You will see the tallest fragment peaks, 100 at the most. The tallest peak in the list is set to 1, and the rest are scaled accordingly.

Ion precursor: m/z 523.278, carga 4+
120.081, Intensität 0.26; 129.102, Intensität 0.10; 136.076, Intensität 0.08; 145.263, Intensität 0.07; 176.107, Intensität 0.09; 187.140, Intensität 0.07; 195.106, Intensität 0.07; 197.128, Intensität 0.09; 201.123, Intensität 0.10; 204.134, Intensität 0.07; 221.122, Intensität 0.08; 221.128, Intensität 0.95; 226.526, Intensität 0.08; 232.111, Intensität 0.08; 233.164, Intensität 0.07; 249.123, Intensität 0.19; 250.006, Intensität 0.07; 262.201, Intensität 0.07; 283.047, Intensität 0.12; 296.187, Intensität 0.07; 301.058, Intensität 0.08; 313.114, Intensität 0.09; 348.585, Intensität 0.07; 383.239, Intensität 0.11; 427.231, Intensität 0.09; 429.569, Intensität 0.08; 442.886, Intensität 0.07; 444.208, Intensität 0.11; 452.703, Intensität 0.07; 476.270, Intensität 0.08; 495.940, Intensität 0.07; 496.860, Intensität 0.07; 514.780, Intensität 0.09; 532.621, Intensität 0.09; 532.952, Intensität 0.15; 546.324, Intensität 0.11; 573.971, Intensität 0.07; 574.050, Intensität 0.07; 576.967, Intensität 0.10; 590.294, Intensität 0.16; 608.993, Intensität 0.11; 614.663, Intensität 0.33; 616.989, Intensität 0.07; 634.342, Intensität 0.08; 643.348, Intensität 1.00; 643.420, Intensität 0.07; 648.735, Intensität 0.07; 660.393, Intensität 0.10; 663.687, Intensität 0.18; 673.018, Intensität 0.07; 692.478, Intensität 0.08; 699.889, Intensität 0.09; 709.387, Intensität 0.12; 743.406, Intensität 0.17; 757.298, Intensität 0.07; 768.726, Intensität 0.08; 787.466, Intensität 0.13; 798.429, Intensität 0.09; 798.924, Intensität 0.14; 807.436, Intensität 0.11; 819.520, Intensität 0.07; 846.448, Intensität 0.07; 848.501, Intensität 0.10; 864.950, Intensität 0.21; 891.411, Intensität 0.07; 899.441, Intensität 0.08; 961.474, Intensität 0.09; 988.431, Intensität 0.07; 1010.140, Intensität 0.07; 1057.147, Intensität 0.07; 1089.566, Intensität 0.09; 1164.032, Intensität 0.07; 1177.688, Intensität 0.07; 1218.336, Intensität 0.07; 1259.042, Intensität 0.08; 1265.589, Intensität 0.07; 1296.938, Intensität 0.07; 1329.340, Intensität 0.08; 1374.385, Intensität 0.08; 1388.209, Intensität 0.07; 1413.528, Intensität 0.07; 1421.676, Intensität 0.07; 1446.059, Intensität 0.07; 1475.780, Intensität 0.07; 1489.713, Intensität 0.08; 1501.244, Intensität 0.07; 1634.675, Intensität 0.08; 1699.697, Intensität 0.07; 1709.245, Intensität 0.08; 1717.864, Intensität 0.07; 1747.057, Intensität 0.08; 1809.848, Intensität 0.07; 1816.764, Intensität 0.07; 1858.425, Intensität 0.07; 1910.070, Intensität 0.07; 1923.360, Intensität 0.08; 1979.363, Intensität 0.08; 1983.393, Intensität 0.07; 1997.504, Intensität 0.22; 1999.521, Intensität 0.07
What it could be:
1. TFLDQSLPVKDHYLTQGK: 99%
PTMs: none | Monoisotopic mass: 2089.0844 Da | Share of listed intensity explained: 46% | Bonds covered: 13 of 17 | Precursor neutral mass: 2089.083 Da | Order not shown by the fragments: P8-V9, L14-Q16, G17-K18
Identified fragments: 204.13 y2 +GK, 546.32 y5 +LTQ, 709.39 y6 +Y, 846.45 y7 +H, 961.47 y8 +D, 1089.57 y9 +K, 643.35 y11++ +PV, 699.89 y12++ +L, 743.41 y13++ +S, 495.94 y13+++, 807.44 y14++ +Q, 864.95 y15++ +D, 576.97 y15+++, 614.66 y16+++ +L, 663.69 y17+++ +F, 249.12 b2 +TF, 129.10 y1-H2O, 634.34 y11-H2O++, 798.43 y14-H2O++, 798.92 y14-NH3++, 221.13 a2, 197.13 internal-PV, 201.12 internal-SL, 444.21 internal-LDQS, 120.08 Imm-F, 136.08 Imm-Y

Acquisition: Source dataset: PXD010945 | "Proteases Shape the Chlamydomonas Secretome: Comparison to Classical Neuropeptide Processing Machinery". Source organism: Chlamydomonas reinhardtii. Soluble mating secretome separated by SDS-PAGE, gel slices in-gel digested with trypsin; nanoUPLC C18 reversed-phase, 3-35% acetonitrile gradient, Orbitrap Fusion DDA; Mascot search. Sample conditions: material: soluble secretome of mating gametes; extract: SDS-PAGE gel slice, tryptic digest. Protease used: trypsin. Instrument = Orbitrap Fusion.